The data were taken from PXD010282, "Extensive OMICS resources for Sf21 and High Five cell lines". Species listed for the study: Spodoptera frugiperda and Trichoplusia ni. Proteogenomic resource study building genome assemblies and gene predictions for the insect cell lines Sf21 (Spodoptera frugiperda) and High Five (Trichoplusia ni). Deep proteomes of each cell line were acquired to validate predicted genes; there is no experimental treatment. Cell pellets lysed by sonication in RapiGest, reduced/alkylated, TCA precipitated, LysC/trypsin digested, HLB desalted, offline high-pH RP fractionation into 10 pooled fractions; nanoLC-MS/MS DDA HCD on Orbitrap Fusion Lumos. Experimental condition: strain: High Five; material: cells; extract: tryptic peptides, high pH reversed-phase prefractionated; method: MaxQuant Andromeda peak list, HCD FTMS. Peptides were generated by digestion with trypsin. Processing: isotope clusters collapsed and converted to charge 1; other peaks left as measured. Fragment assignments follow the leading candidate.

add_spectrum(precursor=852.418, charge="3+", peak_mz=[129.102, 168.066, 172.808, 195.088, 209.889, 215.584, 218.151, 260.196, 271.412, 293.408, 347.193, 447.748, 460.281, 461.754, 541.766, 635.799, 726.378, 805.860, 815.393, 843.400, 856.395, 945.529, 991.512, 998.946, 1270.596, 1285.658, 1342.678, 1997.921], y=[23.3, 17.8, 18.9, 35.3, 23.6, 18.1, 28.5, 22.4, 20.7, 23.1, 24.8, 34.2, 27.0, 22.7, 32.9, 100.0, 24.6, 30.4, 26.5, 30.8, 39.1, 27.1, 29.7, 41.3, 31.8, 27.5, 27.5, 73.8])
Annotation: {"y1-18": 129.10, "b2": 195.09, "y2": 218.15, "y3": 347.19, "y4": 460.28, "b8^2": 461.75, "b9^2": 541.77, "b11^2": 635.80, "b6": 726.38, "b14^2": 805.86, "b15^2": 856.40, "y9": 945.53, "b18^2": 998.95, "b11": 1270.60, "y12": 1285.66, "y13": 1342.68}
Best candidate: HGFIRDPVC[Carbamidomethyl]MGPENTVADVLEAK (near certain)
PTMs: carbamidomethylation on C9; Formula: C110H175N31O35S2; Theoretical neutral mass: 2554.2308 Da; Bond coverage: 12 of 22; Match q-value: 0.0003; Protein's organism: Trichoplusia ni; Observed mass: 2554.232 Da; Residues whose order the peaks leave open: H1-G2, F3-D6, P7-V8, P12-N14, V16-D18, A22-K23